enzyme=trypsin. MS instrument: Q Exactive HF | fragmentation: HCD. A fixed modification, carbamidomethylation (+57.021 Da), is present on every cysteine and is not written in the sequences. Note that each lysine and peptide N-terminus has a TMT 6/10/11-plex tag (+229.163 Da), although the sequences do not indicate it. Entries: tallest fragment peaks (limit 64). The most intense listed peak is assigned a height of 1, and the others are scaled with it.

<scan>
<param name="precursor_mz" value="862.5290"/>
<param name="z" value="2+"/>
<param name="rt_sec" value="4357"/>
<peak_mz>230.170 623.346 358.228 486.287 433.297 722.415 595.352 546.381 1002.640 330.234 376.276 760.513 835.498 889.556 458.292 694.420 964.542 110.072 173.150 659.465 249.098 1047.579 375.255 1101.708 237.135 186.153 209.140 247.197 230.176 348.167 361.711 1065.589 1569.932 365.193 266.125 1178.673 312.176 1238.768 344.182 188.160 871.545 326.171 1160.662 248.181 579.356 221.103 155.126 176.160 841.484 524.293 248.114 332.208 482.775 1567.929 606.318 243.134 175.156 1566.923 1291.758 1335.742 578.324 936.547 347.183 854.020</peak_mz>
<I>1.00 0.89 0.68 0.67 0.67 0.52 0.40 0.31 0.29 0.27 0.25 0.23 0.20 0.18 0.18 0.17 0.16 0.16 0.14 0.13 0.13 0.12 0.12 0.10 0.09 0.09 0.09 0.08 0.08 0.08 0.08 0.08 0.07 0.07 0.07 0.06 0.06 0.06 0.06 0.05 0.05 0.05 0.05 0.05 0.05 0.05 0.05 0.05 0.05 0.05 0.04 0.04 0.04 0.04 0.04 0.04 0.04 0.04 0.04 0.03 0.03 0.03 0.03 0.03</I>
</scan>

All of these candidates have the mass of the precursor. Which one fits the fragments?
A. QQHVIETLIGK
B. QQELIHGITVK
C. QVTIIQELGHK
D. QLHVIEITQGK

A, QQHVIETLIGK. Ion types: b and y; matched: 19 for A, 5 for B, 2 for C and 4 for D.

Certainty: near certain
Fragment annotation: 376.276 is y1+, 433.297 is y2+, 546.381 is y3+, 659.465 is y4+, 760.513 is y5+, 889.556 is y6+, 1002.640 is y7+, 1101.708 is y8+, 1238.768 is y9+, 358.228 is b1+, 486.287 is b2+, 623.346 is b3+, 722.415 is b4+, 835.498 is b5+, 964.542 is b6+, 482.775 is b6++, 1065.589 is b7+, 1178.673 is b8+, 1291.758 is b9+, 871.545 is y6-H2O+, 606.318 is b3-NH3+, 1047.579 is b7-H2O+, 524.293 is b7-H2O++, 1160.662 is b8-H2O+, 330.234 is a1+, 458.292 is a2+, 595.352 is a3+, 694.420 is a4+, 936.547 is a6+, 854.020 is parent-NH3++, 209.140 is int. HV-CO, 237.135 is int. HV, 243.134 is int. IE, 266.125 is int. QH, 326.171 is int. IET-H2O, 344.182 is int. IET, 365.193 is int. QHV, 110.072 is imm. H, 230.170 is intact tag